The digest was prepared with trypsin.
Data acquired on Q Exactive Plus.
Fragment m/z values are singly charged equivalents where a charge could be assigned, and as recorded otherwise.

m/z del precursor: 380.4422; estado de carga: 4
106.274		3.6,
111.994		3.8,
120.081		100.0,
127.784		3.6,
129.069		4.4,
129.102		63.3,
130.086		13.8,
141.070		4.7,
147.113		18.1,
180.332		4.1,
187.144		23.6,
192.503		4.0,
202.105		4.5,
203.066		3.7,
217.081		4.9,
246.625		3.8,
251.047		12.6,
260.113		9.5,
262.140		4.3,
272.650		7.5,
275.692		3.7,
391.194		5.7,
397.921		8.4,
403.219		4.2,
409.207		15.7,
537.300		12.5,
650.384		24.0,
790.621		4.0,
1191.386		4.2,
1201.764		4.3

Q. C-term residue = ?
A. K (lysine).

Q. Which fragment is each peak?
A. 120.081 is immonium F | 129.102 is y1-H2O | 130.086 is y1-NH3 | 147.113 is y1 | 203.066 is int(SD) | 262.140 is y2 | 391.194 is b3 | 409.207 is y3 | 537.300 is y4 | 650.384 is y5

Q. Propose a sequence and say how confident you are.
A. FKDEFSDLKFDK
Probability correct: 99%
Alternatives: none

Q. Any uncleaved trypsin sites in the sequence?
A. Missed cleavage count: 2; located after K2 and K9.